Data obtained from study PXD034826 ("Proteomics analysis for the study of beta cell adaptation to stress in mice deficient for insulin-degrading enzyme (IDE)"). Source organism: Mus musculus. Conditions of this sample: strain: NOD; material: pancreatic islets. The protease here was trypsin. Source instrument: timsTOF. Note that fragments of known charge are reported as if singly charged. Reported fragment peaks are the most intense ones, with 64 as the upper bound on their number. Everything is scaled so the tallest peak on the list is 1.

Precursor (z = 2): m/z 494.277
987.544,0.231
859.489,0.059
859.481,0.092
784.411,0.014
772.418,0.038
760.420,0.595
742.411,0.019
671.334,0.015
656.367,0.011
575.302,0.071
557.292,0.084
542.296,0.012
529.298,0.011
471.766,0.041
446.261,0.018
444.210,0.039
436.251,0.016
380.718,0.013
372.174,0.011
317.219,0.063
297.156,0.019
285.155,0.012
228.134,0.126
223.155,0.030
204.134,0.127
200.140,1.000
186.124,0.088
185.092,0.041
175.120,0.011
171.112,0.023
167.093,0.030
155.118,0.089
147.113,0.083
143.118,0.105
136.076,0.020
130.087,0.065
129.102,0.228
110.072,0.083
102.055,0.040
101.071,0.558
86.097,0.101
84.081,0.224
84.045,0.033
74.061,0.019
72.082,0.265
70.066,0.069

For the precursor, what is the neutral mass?
Taking the proton mass 1.00728 off the m/z and then multiplying by 2 gives 986.539 Da.

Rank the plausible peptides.
(+57.02)-AVGKEELGK
ID confidence: strong

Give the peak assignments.
a2 = 200.140, y7 = 760.420, a1 = 101.071, immonium V = 72.082, prec = 987.544, y1-H2O = 129.102, immonium K-NH3 = 84.081, y2 = 204.134, b2 = 228.134, int LG-CO = 143.118, immonium L/I = 86.097, y2-H2O = 186.124, y5-H2O = 557.292, y1 = 147.113, y5 = 575.302, y1-NH3 = 130.087, y3 = 317.219, y8 = 859.489, immonium E = 102.055, int GKEE = 444.210, immonium E-H2O = 84.045, int LG = 171.112, y7-H2O = 742.411, y4 = 446.261, b6 = 671.334, b7 = 784.411, y7++ = 380.718, b5 = 542.296, b3 = 285.155, int EEL = 372.174

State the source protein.
Hypoxia up-regulated protein 1 (Hyou1, Q9JKR6), residues 399 to 407.

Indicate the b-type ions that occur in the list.
b2, b3, b5, b6 and b7.